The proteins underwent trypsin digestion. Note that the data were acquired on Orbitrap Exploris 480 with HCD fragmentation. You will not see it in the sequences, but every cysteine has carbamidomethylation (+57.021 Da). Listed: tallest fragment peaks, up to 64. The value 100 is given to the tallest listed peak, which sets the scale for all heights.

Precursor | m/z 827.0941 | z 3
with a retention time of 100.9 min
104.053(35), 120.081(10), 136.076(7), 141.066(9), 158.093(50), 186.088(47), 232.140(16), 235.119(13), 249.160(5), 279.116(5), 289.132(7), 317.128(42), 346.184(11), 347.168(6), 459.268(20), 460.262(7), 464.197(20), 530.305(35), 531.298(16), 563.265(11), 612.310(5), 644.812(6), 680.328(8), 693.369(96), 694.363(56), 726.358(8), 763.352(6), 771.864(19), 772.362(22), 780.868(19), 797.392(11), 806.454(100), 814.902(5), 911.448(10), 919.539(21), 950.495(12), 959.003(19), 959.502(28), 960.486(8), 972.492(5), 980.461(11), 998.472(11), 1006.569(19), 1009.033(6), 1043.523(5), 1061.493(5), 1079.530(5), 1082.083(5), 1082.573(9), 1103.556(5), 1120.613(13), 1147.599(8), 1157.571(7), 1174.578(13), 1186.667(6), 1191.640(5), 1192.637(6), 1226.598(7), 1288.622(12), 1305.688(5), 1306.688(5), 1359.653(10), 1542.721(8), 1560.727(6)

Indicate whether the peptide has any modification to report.
No, nothing to report.

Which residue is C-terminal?
Arginine, i.e. R.

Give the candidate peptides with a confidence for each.
#1 NAMFVPHYTLNANSIIYALNGR [secure, 99%]

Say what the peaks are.
* 806.45 = y7
* 693.37 = y6
* 158.09 = a2
* 186.09 = b2
* 317.13 = b3
* 530.31 = y5
* 104.05 = imm(M)
* 959.50 = y17++ isotope
* 772.36 = b14-NH3++
* 919.54 = y8
* 464.20 = b4
* 459.27 = y4
* 771.86 = b14-H2O++
* 959.00 = y17++
* 1006.57 = y9
* 780.87 = b14++
* 232.14 = y2
* 235.12 = internal-PH
* 1174.58 = b10
* 1120.61 = y10
* 1288.62 = b11
* 950.50 = y17-NH3++
* 346.18 = y3
* 563.27 = b5
* 1359.65 = b12
* 120.08 = imm(F)
* 680.33 = b12++
* 1542.72 = b14-H2O
* 726.36 = internal-PHYTLN
* 1147.60 = y20++
* 289.13 = a3
* 136.08 = imm(Y)
* 1192.64 = y11 isotope
* 1560.73 = b14
* 644.81 = b11++
* 279.12 = internal-MF
* 1061.49 = b9
* 1306.69 = y12 isotope
* 612.31 = internal-PHYTL
* 1191.64 = y11
* 1305.69 = y12